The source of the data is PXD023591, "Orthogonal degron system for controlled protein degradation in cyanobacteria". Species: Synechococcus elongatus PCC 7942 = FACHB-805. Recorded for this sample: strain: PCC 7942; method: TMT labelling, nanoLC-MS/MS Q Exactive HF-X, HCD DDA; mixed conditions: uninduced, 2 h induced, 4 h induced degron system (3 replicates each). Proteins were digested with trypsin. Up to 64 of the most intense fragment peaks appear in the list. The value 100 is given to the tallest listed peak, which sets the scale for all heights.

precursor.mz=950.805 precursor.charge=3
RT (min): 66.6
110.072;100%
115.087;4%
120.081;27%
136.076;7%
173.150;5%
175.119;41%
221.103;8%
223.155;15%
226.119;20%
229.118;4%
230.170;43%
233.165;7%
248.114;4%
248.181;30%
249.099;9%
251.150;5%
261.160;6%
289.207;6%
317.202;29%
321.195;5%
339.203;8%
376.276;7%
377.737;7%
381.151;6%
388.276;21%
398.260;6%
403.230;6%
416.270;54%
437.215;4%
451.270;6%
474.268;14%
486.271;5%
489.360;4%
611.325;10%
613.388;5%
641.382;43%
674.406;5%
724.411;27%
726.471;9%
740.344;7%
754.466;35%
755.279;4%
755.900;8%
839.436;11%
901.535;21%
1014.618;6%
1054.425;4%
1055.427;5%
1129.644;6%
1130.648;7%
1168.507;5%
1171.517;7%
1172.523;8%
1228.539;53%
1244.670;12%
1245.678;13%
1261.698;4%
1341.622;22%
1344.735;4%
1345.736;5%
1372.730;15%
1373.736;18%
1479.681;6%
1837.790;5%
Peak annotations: Imm-H 110.072; Imm-F 120.081; y1 175.119; int. HI-CO 223.155; int. PQ 226.119; int. ID 229.118; tag ion 230.170; int. IF-CO 233.165; int. HI 251.150; int. IF 261.160; a1 289.207; b1 317.202; int. PQI 339.203; int. DQH 381.151; a2 388.276; b2-H2O 398.260; y3 403.230; b2 416.270; int. DLHA 437.215; y4 474.268; int. PQIF 486.271; y5 611.325; a4 613.388; b4 641.382; y6 724.411; a5 726.471; b5 754.466; y7 839.436; b6 901.535; b7 1014.618; b8 1129.644; b8 13C 1130.648; y10 1171.517; y10 13C 1172.523; y11 1228.539; b9 1244.670; b9 13C 1245.678; y12 1341.622; a10 1344.735; a10 13C 1345.736; b10 1372.730; b10 13C 1373.736
Hits:
* (tmt)-SVPQIFIDDQHIGGC(cam)DDLHALDR, 99%
Mods: a TMT 6/10/11-plex tag on the N-terminus and carbamidomethylation on C15
Explained intensity: 83%
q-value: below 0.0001
Species: Synechococcus elongatus
Observed mass: 2849.393 Da